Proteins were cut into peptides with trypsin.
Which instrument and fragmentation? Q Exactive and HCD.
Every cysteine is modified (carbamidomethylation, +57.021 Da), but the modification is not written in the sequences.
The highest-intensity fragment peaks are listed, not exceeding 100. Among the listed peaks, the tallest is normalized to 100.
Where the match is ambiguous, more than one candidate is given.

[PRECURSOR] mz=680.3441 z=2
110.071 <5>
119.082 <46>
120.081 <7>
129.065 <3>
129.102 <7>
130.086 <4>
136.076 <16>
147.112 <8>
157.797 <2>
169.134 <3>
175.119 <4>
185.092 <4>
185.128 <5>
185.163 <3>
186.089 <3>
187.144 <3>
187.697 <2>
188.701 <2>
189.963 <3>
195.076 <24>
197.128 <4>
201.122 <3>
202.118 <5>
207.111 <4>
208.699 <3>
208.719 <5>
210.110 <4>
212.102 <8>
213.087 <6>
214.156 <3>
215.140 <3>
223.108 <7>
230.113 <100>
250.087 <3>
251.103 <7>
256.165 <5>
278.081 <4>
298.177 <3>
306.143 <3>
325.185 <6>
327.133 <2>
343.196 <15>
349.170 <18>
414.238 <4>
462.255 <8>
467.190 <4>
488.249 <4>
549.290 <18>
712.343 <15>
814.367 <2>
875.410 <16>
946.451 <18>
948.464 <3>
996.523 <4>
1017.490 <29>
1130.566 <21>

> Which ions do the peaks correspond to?
147.112 [y1]; 349.170 [y3]; 462.255 [y4]; 549.290 [y5]; 712.343 [y6]; 875.410 [y7]; 946.451 [y8]; 1017.490 [y9]; 1130.566 [y10]; 230.113 [b2]; 343.196 [b3]; 414.238 [b4]; 129.102 [y1-H2O]; 130.086 [y1-NH3]; 212.102 [b2-H2O]; 213.087 [b2-NH3]; 325.185 [b3-H2O]; 202.118 [a2]; 185.128 [int IA]; 201.122 [int SL]; 223.108 [int YS-CO]; 251.103 [int YS]; 256.165 [int IAA]; 306.143 [int AAY]; 327.133 [int YY]; 136.076 [imm. Y]

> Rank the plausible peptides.
TQIAAYYSLSDK
Estimated confidence: 0.99

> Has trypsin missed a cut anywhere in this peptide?
No site was missed.

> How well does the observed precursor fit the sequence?
Error +1.4 ppm vs. calculated m/z 680.3432.

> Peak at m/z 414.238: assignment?
m/z 414.238 corresponds to b4, i.e. the first 4 residues (TQIA), charge 1+.

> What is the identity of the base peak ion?
Ion b2 is the peak at m/z 230.113: the first 2 residues (TQ), charge 1+.